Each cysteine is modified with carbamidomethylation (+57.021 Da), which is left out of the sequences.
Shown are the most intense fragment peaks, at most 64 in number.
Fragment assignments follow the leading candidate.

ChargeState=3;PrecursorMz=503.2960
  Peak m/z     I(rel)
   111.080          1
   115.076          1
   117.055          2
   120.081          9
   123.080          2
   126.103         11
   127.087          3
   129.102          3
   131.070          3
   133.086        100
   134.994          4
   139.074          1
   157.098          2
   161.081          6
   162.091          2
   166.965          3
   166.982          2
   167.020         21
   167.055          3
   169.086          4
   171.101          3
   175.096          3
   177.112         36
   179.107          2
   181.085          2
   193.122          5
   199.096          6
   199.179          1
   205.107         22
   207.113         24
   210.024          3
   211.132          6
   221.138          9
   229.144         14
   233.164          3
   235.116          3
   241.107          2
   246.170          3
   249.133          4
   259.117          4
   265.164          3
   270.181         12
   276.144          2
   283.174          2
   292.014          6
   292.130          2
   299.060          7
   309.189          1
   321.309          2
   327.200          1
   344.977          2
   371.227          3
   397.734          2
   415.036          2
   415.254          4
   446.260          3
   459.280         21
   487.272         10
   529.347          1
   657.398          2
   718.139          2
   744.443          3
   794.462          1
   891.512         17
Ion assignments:
m/z 529.347: y5
m/z 657.398: y6
m/z 794.462: y7
m/z 397.734: y7^2
m/z 891.512: y8
m/z 446.260: y8^2
m/z 292.130: b3
m/z 207.113: a2
m/z 120.081: imm. F
Call: SFGVLIPHQGIALR (probable)
Modifications: none; Calculated monoisotopic mass: 1506.8671 Da; Precursor error: -0.6 ppm; Intensity explained: 14%; Bond coverage: 5 of 13; From protein: 2-Cys peroxiredoxin BAS1, chloroplastic (LOC100823900, I1IAA5); Residues: 176-189; Protein's organism: Brachypodium distachyon; Precursor neutral mass: 1506.866 Da

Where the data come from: Species sampled: Brachypodium distachyon. Conditions of this sample: material: leaf; health: healthy; extract: co-immunoprecipitation eluate, in-gel trypsin digest. Digestion was done with trypsin. Instrument | Q Exactive HF. Peaks come from MaxQuant's processed lists, in which most multiply charged fragments are given as 1+.